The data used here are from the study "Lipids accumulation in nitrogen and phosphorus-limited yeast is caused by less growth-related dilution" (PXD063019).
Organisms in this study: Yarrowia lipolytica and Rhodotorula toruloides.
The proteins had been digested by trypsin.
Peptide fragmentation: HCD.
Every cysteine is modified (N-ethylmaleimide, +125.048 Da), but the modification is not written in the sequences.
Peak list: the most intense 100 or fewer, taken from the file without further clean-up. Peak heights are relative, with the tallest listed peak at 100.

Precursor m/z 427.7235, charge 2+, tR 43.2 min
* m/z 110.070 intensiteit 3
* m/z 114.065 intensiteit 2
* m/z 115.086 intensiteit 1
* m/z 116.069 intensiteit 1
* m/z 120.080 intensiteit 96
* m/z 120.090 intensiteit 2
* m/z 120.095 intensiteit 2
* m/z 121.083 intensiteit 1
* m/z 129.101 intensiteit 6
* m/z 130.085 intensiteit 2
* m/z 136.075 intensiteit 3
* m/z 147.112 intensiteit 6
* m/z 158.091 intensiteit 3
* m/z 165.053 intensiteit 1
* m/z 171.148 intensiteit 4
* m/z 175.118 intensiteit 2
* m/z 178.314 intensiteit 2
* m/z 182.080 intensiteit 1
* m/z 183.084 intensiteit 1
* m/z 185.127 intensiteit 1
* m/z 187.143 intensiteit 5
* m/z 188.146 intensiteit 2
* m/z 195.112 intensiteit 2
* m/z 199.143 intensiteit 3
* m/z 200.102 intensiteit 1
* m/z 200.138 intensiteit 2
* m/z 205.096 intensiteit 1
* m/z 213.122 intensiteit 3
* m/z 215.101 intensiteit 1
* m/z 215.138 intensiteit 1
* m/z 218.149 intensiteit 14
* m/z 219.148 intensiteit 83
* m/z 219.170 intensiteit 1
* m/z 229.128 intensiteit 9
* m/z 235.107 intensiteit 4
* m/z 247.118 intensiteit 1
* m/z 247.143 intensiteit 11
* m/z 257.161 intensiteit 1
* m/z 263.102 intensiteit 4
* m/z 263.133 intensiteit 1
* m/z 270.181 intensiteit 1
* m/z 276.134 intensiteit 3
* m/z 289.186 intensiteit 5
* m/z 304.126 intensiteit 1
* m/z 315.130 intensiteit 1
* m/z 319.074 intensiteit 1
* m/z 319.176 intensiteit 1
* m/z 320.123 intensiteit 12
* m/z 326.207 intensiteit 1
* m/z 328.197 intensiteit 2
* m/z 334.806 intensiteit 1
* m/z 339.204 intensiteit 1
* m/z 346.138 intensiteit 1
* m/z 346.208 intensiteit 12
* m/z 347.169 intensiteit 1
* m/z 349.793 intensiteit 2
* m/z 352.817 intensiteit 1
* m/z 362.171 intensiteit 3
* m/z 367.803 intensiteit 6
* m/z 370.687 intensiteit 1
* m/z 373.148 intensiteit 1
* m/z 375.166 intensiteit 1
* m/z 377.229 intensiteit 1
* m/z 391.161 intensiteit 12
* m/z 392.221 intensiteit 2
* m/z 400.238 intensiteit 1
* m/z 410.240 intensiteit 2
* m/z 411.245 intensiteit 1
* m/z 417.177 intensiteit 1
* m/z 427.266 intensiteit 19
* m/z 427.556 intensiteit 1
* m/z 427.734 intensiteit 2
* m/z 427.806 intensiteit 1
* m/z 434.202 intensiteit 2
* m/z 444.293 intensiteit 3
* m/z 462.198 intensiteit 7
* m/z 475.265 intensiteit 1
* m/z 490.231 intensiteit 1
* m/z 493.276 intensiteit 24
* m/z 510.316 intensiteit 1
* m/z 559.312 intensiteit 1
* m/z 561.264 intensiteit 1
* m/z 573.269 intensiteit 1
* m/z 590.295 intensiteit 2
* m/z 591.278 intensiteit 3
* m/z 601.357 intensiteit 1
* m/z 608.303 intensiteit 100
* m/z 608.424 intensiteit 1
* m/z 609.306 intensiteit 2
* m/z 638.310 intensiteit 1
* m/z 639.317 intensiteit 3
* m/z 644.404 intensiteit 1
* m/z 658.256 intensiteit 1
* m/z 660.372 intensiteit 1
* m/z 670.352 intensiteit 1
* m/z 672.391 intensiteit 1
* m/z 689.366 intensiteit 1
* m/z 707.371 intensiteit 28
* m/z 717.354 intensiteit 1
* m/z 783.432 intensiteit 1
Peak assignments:
  120.080 Imm-F
  121.083 Imm-F 13C
  129.101 y1-H2O
  130.085 y1-NH3
  147.112 y1
  200.102 int. GAA
  200.138 y2-H2O
  205.096 int. FG
  215.101 int. VD
  218.149 y2
  219.148 a2
  235.107 int. DF-CO
  247.143 b2
  263.102 int. DF
  276.134 int. FGA
  289.186 y3
  320.123 int. DFG
  328.197 y4-H2O
  346.208 y4
  347.169 int. FGAA
  362.171 b3
  391.161 int. DFGA
  493.276 y5
  590.295 y6-H2O
  591.278 y6-NH3
  608.303 y6
  609.306 y6 13C
  689.366 y7-H2O
  707.371 y7
Proposed sequence: FVDFGAAK
Certainty: 99%
Lower-ranked matches: n/a
Mods: none
Molecular formula: C41H59N9O11
Theoretical neutral mass: 853.4334 Da
Mass error: -1.1 ppm
Explained intensity: 76%
Cleavages seen: 7 of 7
Precursor neutral mass: 853.432 Da